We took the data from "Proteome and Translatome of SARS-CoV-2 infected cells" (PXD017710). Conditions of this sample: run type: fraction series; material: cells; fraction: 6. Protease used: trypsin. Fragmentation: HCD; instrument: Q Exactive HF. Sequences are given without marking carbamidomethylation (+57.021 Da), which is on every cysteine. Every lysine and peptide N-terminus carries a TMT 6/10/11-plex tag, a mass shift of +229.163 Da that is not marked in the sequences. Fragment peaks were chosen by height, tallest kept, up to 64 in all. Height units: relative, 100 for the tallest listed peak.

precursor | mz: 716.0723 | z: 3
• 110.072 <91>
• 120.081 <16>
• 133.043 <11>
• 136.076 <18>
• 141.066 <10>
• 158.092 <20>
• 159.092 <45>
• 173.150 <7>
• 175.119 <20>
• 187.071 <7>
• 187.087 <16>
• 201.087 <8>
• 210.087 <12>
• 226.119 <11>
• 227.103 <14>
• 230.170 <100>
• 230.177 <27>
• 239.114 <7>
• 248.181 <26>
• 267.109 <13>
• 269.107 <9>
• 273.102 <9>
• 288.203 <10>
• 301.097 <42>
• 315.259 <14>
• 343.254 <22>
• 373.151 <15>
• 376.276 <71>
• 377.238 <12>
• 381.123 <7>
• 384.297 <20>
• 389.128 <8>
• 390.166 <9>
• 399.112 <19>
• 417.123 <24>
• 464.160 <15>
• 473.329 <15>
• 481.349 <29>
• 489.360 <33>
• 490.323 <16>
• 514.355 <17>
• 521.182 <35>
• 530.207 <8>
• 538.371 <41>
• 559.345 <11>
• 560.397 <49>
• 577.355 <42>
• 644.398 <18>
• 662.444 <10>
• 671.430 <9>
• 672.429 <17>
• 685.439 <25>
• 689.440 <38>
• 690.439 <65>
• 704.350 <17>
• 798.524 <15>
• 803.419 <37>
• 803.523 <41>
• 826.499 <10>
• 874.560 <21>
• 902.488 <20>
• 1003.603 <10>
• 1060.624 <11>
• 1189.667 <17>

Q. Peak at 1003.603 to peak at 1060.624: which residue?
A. The step is 57.021; glycine (G) has residue mass 57.021 and matches it.

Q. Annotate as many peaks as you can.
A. y1+ at 376.276, y2+ at 489.360, y3+ at 560.397, y4+ at 689.440, y5+ at 826.499, b1+ at 343.254, b2+ at 490.323, b3+ at 577.355, b4+ at 690.439, b5+ at 803.523, b6+ at 874.560, b7+ at 1003.603, b8+ at 1060.624, b9+ at 1189.667, y4-H2O+ at 671.430, b3-H2O+ at 559.345, b4-H2O+ at 672.429, a1+ at 315.259, a4+ at 662.444, internal EG at 187.071, internal AE at 201.087, internal HE-CO at 239.114, internal HE at 267.109, internal MH at 269.107, imm H at 110.072, imm F at 120.081, cleaved tag at 230.170

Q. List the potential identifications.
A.
* IFSIIAEGEMHEAIK (prob. 99%)

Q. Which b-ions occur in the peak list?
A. b1, b2, b3, b4, b5, b6, b7, b8 and b9.

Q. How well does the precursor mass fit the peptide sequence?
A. Theory gives m/z 716.0709; the error is then +1.9 ppm.